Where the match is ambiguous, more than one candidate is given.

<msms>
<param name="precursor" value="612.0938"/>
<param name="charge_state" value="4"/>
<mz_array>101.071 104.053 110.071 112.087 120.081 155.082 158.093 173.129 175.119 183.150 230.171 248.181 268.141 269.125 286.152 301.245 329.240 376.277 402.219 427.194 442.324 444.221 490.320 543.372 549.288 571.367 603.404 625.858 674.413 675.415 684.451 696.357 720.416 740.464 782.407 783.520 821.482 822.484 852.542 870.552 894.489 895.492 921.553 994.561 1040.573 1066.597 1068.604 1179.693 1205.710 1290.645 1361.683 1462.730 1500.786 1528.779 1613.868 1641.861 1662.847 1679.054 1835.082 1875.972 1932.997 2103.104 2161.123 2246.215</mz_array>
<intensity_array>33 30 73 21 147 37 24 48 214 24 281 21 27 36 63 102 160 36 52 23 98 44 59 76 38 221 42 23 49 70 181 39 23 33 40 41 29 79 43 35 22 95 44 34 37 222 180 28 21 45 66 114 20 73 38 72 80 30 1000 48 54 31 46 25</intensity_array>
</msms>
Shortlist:
1) (+229.16)-VLELVSITANK(+229.16)NTC(+57.02)PGDR [near certain]
Theoretical neutral mass: 2444.3463 Da; Bond coverage: 12 of 17; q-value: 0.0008; Order taken from the database: N10-T13, P15-D17
Assigned peaks: 112.087 = immonium R-NH3, 158.093 = y(1)-NH3, 175.119 = y(1), 230.171 = tag ion, 301.245 = a(1), 329.240 = b(1), 427.194 = y(4)-NH3, 442.324 = b(2), 444.221 = y(4), 543.372 = a(3), 571.367 = b(3), 684.451 = b(4), 783.520 = b(5), 852.542 = b(6)-H2O, 870.552 = b(6), 921.553 = b(13)(2+), 1290.645 = y(9), 1361.683 = y(10), 1462.730 = y(11), 1662.847 = y(13)

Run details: Material from Homo sapiens was analysed. Conditions of this sample: strain: iPSC line with NKX2-1 GFP and SFTPC tdTomato reporters; material: iPSC-derived alveolar epithelial type 2 cells; genotype: doxycycline-inducible KRAS G12D in AAVS1; extract: whole proteome; tmt mix: doxycycline vs vehicle. Protease used: trypsin. Measurements were performed with Q Exactive HF-X as the instrument. Where isotope peaks gave a fragment's charge, it was converted to its singly charged m/z.